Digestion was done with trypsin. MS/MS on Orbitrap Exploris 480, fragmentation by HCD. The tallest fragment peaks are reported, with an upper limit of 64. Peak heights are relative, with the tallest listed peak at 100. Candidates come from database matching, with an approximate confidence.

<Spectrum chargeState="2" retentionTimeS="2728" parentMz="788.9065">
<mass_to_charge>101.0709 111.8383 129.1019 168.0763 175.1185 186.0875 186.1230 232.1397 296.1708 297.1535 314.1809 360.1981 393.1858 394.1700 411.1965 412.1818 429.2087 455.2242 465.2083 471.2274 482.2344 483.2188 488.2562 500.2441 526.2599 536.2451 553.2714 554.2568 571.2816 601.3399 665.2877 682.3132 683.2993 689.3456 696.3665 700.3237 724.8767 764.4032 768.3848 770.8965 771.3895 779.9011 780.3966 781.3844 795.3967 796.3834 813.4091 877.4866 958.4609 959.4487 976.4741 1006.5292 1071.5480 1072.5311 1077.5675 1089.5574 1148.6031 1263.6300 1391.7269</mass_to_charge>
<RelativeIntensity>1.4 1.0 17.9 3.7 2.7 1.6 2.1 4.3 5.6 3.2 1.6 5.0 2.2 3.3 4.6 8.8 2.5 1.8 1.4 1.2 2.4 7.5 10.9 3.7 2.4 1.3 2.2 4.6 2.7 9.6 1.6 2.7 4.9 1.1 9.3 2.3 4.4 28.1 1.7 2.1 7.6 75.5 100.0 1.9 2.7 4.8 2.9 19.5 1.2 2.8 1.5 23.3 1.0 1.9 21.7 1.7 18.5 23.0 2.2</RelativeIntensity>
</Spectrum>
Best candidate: QGKDAAEIYIQQGR
Confidence in the match: secure
Elemental formula: C67H109N21O23
Calculated mass: 1575.8005 Da
Mass error: -1.3 ppm
Explained intensity: 90%
Cleavages seen: 13 of 13
Order not shown by the fragments: none
Fragment annotation: precursor-NH3++ at 780.3966, precursor-H2O++ at 779.9011, y_6 at 764.4032, y_8 at 1006.5292, y_11 at 1263.6300, y_9 at 1077.5675, y_7 at 877.4866, y_10 at 1148.6031, y_4 at 488.2562, y_5 at 601.3399, y_12++ at 696.3665, b_4-NH3 at 412.1818, b_5-NH3 at 483.2188, b_3-H2O at 296.1708, y_3 at 360.1981, b_7-NH3 at 683.2993, b_8-NH3 at 796.3834, b_4-H2O at 411.1965, b_6-NH3 at 554.2568, y_13++ at 724.8767, y_2 at 232.1397, b_5 at 500.2441, b_2-H2O at 168.0763, b_3-NH3 at 297.1535, b_8 at 813.4091, b_9-NH3 at 959.4487, b_7-H2O at 682.3132, y_1 at 175.1185, b_6 at 571.2816, b_8-H2O at 795.3967, b_4 at 429.2087, b_5-H2O at 482.2344, b_7 at 700.3237, b_6-H2O at 553.2714, y_12 at 1391.7269, GK internal at 186.1230, b_10-NH3 at 1072.5311, b_10 at 1089.5574, b_2 at 186.0875, b_3 at 314.1809, b_9 at 976.4741, a_1 at 101.0709, y_4-NH3 at 471.2274, b_9-H2O at 958.4609, b_10-H2O at 1071.5480